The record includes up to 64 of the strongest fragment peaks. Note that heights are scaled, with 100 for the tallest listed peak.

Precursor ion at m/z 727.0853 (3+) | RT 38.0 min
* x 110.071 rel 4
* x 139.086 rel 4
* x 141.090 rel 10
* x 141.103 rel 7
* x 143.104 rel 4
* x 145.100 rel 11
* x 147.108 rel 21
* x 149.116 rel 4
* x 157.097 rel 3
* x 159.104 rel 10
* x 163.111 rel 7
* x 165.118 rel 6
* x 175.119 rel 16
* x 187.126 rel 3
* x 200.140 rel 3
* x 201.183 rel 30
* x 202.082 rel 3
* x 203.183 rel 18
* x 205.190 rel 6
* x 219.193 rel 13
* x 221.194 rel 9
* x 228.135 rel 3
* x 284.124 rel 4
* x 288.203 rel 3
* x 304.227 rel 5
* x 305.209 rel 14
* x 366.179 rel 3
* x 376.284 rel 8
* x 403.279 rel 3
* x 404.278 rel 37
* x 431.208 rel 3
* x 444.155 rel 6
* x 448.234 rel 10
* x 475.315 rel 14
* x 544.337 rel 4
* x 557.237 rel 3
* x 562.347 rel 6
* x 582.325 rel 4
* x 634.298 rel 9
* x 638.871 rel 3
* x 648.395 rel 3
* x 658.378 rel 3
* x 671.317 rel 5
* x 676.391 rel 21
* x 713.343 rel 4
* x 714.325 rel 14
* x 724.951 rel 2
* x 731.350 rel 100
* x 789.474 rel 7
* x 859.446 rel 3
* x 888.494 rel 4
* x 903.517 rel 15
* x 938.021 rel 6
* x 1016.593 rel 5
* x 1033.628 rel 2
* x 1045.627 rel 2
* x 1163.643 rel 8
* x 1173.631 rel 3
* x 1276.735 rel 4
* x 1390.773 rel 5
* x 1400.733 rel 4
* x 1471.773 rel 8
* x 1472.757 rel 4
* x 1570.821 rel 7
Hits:
1. [iTRAQ8plex]-VASNLNLK[iTRAQ8plex]PGEC[Carbamidomethyl]LR (very high, 99%)
Theoretical neutral mass: 2178.2404 Da
Precursor error: -2.9 ppm
Explained intensity: 63%
Cleavages seen: 12 of 13
Measured neutral mass: 2178.234 Da
Cleavage: one end was not made by the enzyme
Order not fixed by the main ion series: G10-E11
Fragment annotation: y1 (175.119), internal NL-CO (200.140), internal SN (202.082), internal NL (228.135), internal PGE (284.124), y2 (288.203), tag ion (305.209), y6 2+ (366.179), a1 (376.284), b1 (404.278), y3-NH3 (431.208), internal PGEC[Carbamidomethyl] (444.155), y3 (448.234), b2 (475.315), b3-H2O (544.337), internal PGEC[Carbamidomethyl]L (557.237), b3 (562.347), y7 2+ (582.325), y5 (634.298), y8 2+ (638.871), a4 (648.395), b4-H2O (658.378), b4 (676.391), y6-H2O (713.343), y6-NH3 (714.325), b8 2+ (724.951), y6 (731.350), b5 (789.474), y13 2+ (888.494), b6 (903.517), b12-NH3 2+ (938.021), b7 (1016.593), y7 (1163.643), y8 (1276.735), y9 (1390.773)

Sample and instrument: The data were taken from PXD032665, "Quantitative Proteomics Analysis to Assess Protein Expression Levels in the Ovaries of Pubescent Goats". Sample origin: Capra hircus. Sample details: strain: Anhui white goat; material: ovary; itraq mix: prepubertal and pubertal ovaries. The protease here was trypsin. Analysis was carried out on Q Exactive HF.